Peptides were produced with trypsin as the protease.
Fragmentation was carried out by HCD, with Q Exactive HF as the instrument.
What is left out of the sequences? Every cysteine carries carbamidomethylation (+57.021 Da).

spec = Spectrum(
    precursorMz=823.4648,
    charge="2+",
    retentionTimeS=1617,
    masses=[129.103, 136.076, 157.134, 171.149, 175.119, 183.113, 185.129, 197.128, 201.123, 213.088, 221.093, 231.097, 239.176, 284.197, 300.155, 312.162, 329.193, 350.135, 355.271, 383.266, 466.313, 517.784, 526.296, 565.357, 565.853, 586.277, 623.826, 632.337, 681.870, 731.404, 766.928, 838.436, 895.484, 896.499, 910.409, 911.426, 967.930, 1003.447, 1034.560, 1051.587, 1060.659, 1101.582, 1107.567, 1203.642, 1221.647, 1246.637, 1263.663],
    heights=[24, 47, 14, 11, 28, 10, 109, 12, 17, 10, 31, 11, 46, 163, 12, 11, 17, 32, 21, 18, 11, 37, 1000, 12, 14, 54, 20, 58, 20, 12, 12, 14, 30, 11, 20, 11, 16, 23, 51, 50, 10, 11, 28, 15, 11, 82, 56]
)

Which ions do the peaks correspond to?
y1 +R at 175.119, y3 +PG at 329.193, y5 +PC at 586.277, y9 at 1051.587, y9(2+) at 526.296, y11 +PD at 1263.663, y11(2+) at 632.337, y12(2+) +V at 681.870, y13(2+) +V at 731.404, y14(2+) +A at 766.928, b2 +IA at 185.129, b3 +V at 284.197, b4 +V at 383.266, b10 at 1060.659, y7-NH3 at 838.436, y9-NH3 at 1034.560, y9-NH3(2+) at 517.784, y11-NH3 at 1246.637, y11-NH3(2+) at 623.826, a2 at 157.134, a4 at 355.271, VP internal at 197.128, PD internal at 213.088, PVLR internal at 466.313

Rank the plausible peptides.
IAVVPDPVLRPCPGR
Match confidence: 99%

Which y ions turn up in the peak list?
y1, y3, y5, y9, y11, y12, y13 and y14.

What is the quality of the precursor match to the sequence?
The theoretical m/z is 823.4640, which gives an error of +1.0 ppm.